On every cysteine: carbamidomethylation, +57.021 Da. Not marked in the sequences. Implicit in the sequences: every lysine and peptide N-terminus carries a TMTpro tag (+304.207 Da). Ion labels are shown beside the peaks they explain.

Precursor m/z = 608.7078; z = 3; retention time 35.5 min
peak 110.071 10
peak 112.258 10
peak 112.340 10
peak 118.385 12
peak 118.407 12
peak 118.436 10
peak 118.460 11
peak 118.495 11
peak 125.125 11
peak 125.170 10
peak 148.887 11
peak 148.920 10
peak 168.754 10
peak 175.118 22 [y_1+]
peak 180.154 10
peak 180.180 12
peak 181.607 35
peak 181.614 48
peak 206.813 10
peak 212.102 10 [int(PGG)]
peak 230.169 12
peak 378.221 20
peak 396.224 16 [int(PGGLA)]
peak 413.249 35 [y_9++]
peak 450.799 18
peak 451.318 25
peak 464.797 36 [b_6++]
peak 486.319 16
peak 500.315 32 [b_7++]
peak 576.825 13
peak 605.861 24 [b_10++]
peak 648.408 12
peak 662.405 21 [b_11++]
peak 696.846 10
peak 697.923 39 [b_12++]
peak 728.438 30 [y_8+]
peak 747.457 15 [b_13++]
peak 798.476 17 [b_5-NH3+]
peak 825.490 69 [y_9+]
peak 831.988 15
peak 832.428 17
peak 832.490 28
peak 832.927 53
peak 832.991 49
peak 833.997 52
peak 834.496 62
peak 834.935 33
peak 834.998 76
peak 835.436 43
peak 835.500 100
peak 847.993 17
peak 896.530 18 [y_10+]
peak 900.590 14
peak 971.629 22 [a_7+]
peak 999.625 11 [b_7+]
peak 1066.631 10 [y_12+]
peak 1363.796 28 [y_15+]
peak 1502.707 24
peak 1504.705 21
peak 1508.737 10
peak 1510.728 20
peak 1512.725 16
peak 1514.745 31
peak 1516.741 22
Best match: RPSLGLAPGGLAVVGR (confidence 99%)
Molecular formula: C75[13C]7H143N23[15N]2O21; Explained intensity: 30%; Cleavages seen: 10 of 15; Source protein: Protein Wiz (WIZ, O95785); Residues the ladder does not order: P2-L4, G5-L6, V14-G15

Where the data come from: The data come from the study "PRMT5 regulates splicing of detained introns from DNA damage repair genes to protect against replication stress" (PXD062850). Biological source: Homo sapiens. The sample: material: Merkel cell carcinoma cells. The enzyme used for digestion was trypsin. Peptides were fragmented with HCD and the spectra were recorded on Orbitrap Eclipse.